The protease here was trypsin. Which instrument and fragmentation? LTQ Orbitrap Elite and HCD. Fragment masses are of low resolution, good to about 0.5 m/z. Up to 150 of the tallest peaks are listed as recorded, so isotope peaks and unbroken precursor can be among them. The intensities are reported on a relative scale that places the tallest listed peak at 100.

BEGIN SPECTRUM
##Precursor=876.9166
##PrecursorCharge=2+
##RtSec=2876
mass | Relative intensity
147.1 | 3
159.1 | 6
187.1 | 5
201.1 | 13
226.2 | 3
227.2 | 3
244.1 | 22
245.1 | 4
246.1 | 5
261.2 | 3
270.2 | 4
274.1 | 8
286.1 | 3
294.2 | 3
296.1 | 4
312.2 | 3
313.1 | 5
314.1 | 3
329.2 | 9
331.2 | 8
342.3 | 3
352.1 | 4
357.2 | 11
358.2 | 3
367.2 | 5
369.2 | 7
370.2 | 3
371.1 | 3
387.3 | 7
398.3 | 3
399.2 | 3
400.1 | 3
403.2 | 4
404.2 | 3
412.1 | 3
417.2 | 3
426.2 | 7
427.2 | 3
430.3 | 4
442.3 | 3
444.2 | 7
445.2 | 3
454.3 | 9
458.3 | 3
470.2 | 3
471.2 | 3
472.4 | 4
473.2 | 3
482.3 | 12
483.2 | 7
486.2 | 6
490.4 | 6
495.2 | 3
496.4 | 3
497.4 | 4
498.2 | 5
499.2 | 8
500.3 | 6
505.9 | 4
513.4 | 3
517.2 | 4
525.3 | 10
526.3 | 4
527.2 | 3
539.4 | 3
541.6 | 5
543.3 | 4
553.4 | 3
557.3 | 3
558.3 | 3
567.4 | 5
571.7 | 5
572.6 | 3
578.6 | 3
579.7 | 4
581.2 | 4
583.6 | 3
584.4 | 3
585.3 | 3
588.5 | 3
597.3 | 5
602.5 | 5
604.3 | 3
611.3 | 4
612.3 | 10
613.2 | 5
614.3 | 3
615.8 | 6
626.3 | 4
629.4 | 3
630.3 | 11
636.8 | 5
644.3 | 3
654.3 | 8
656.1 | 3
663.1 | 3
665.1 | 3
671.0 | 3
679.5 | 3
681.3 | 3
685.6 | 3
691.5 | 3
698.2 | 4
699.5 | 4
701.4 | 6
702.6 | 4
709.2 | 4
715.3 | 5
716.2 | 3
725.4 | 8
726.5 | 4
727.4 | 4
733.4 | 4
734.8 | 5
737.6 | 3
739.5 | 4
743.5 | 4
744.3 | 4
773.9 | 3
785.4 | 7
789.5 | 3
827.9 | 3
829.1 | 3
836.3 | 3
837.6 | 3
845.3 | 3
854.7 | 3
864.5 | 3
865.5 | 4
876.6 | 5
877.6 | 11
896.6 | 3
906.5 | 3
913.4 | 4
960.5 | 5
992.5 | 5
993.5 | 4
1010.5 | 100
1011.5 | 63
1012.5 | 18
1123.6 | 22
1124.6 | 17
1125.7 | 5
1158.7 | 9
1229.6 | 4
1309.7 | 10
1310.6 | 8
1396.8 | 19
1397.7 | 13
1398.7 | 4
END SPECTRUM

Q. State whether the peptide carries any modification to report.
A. None.

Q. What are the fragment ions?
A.
m/z 147.1: y1 +K
m/z 367.2: y3 +GY
m/z 454.3: y4 +S
m/z 525.3: y5 +A
m/z 654.3: y6 +E
m/z 785.4: y7 +M
m/z 913.4: y8 +Q
m/z 1010.5: y9 +P
m/z 1123.6: y10 +L
m/z 1309.7: y11 +W
m/z 1396.8: y12 +S
m/z 244.1: b3 +GAD
m/z 357.2: b4 +I
m/z 444.2: b5 +S
m/z 630.3: b6 +W
m/z 743.5: b7 +L
m/z 992.5: y9-H2O
m/z 226.2: b3-H2O
m/z 426.2: b5-H2O
m/z 612.3: b6-H2O
m/z 725.4: b7-H2O
m/z 329.2: a4
m/z 159.1: imm W
m/z 358.2: b4 iso1
m/z 526.3: y5 iso1
m/z 613.2: b6-H2O iso1
m/z 726.5: b7-H2O iso1
m/z 1011.5: y9 iso1
m/z 1124.6: y10 iso1
m/z 1310.6: y11 iso1
m/z 1397.7: y12 iso1

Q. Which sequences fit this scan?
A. GADISWLPQMEASGYK
Probability: 0.99

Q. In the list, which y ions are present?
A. y1, y3, y4, y5, y6, y7, y8, y9, y10, y11 and y12.

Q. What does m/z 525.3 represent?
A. m/z 525.3 is due to y5, that is, the last 5 residues (ASGYK), charge 1+.